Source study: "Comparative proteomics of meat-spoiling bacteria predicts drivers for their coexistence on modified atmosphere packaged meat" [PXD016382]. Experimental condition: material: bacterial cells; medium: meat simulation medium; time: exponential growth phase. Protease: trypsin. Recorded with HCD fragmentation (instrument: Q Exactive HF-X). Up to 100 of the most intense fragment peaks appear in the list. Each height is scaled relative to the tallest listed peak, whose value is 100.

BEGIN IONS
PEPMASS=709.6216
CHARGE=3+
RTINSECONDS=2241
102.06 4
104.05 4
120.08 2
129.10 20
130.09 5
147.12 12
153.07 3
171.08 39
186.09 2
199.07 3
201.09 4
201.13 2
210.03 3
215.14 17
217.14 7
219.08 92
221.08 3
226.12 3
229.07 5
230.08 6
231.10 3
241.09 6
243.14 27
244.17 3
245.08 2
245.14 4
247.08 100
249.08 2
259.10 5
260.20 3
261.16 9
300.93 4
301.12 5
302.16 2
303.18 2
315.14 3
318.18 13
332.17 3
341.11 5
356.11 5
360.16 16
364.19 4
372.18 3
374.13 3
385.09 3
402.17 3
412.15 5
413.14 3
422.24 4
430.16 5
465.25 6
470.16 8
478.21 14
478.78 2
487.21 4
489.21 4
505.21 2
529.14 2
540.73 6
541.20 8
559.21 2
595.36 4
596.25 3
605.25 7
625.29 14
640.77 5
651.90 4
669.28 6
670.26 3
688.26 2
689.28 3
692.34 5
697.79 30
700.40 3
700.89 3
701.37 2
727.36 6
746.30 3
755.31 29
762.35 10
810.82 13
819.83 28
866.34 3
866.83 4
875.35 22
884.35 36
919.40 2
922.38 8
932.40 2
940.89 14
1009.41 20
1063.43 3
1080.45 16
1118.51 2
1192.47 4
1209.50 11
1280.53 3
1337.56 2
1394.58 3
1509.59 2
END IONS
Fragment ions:
| m/z | ion |
|---|---|
| 147.12 | y1 +K |
| 261.16 | y2 +N |
| 318.18 | y3 +G |
| 478.21 | y4 +C[Carbamidomethyl] |
| 625.29 | y5 +F |
| 762.35 | y6 +H |
| 922.38 | y7 +C[Carbamidomethyl] |
| 1009.41 | y8 +S |
| 505.21 | y8^2 |
| 1080.45 | y9 +A |
| 540.73 | y9^2 |
| 1209.50 | y10 +E |
| 605.25 | y10^2 |
| 1280.53 | y11 +A |
| 640.77 | y11^2 |
| 1337.56 | y12 +G |
| 669.28 | y12^2 |
| 1394.58 | y13 +G |
| 697.79 | y13^2 |
| 1509.59 | y14 +D |
| 755.31 | y14^2 |
| 819.83 | y15^2 +E |
| 884.35 | y16^2 +E |
| 940.89 | y17^2 +I |
| 247.08 | b2 +DM |
| 360.16 | b3 +I |
| 489.21 | b4 +E |
| 129.10 | y1-H2O |
| 130.09 | y1-NH3 |
| 1063.43 | y9-NH3 |
| 1192.47 | y10-NH3 |
| 596.25 | y10-H2O^2 |
| 689.28 | y13-NH3^2 |
| 746.30 | y14-H2O^2 |
| 810.82 | y15-H2O^2 |
| 875.35 | y16-H2O^2 |
| 229.07 | b2-H2O |
| 219.08 | a2 |
| 332.17 | a3 |
| 186.09 | GGA internal |
| 201.09 | AE internal |
| 215.14 | IE-CO internal |
| 217.14 | MI-CO internal |
| 230.08 | DGG internal |
| 231.10 | EE-CO internal |
| 241.09 | EE-H2O internal |
| 243.14 | IE internal |
| 245.08 | ED internal |
| 245.14 | MI internal |
| 259.10 | EE internal |
| 301.12 | DGGA internal |
| 315.14 | GGAE internal |
| 356.11 | EED-H2O internal |
| 372.18 | IEE internal |
| 374.13 | EED internal |
| 487.21 | IEED internal |
| 102.06 | E immonium |
| 104.05 | M immonium |
| 120.08 | F immonium |
Candidates: {"DMIEEDGGAEASC[Carbamidomethyl]HFC[Carbamidomethyl]GNK": "99%"}
Calculated monoisotopic mass: 2125.8139 Da
Bond coverage: 17 of 18
Protein's organism: Brochothrix thermosphacta
Precursor neutral mass: 2125.843 Da
Stretches of unproven order: D1-M2